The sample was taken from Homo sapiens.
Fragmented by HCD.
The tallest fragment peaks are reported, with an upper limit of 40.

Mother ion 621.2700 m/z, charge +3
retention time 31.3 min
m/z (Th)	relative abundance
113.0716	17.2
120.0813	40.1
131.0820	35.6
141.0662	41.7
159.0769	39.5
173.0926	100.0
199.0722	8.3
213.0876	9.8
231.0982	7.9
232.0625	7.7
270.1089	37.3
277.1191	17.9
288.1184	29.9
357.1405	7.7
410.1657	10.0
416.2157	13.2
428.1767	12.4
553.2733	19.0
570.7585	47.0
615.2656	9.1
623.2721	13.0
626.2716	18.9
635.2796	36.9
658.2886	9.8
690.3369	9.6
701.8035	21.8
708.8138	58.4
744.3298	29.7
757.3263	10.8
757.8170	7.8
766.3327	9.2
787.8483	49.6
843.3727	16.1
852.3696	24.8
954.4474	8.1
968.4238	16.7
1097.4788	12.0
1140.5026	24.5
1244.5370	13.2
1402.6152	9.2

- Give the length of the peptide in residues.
  17 residues long.

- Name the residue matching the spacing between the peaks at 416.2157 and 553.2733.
  Gap 137.0576: histidine (H), residue mass 137.0589.

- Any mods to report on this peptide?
  No, there is none to report.

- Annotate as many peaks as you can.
  173.0926 = y2, 708.8138 = y12++, 787.8483 = b14++, 570.7585 = y10++, 141.0662 = b2-H2O, 120.0813 = imm. F, 159.0769 = b2, 270.1089 = b3-H2O, 635.2796 = y11++, 131.0820 = a2, 288.1184 = b3, 744.3298 = y13++, 852.3696 = y15++, 1140.5026 = y10, 553.2733 = y5, 626.2716 = y11-H2O++, 277.1191 = int. FE, 843.3727 = y15-H2O++, 416.2157 = y4, 428.1767 = b5-H2O, 213.0876 = int. DP, 690.3369 = y6, 615.2656 = prec-H2O+++, 954.4474 = y8, 231.0982 = int. TE, 357.1405 = b4-H2O

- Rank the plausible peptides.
  GTESAFEGEYTHHKDPG
Est. probability: 99%

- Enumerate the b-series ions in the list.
  b2, b3 and b14.